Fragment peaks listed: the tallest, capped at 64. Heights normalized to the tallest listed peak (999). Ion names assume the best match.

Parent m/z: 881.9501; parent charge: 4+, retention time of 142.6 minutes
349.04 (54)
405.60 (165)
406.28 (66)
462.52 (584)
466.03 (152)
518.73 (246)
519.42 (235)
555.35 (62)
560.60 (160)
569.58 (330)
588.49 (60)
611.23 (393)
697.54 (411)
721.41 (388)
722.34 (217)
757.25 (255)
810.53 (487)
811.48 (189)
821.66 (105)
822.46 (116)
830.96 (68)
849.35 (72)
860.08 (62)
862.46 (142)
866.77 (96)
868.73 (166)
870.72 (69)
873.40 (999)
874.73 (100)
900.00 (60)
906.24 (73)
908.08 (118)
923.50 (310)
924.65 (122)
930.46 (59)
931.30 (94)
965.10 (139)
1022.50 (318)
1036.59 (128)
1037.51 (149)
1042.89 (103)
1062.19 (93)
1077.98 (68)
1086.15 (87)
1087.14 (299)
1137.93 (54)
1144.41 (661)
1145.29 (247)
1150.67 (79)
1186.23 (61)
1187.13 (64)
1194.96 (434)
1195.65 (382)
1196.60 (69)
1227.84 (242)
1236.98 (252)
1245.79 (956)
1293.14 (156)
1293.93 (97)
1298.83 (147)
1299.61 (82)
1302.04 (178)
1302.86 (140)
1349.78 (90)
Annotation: 930.46: y8, 466.03: y8^2, 721.41: y12^2, 821.66: y14^2 +EA, 965.10: y17^2 +DGD, 1144.41: y20^2 +DEN, 1194.96: y21^2 +T, 1302.04: y23^2 +LT, 555.35: b3 +(tmt)-VPE, 697.54: b5 +AA, 810.53: b6 +L, 923.50: b7 +L, 462.52: b7^2, 1036.59: b8 +L, 1137.93: b9 +T, 569.58: b9^2, 1042.89: b18^2, 757.25: y13^2 or y20-H2O^3, 811.48: b6 13C, 924.65: b7 13C
Top hit: (tmt)-VPEAALLLTTDENDGDEAPEREPPVFFAPR (confidence 90%)
Mods: a TMT 6/10/11-plex tag on the N-terminus
Chemical formula: C154[13C]4H243N38[15N]O52
Theoretical neutral mass: 3523.7674 Da
Bonds covered: 11 of 29
Protein's organism: Paratrimastix pyriformis
Precursor neutral mass: 3523.771 Da
Order not fixed by the main ion series: V1-E3, D11-N13, D14-D16, E17-A18, P19-E22, P23-R30

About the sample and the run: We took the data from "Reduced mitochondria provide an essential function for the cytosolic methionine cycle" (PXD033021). Taxon: Paratrimastix pyriformis. Experimental condition: material: cells; tmt channels: differential centrifugation subcellular fractions (LOPIT). Peptides were produced with trypsin as the protease. Acquisition: CID on Orbitrap Fusion. Fragment tolerance: 0.5 m/z.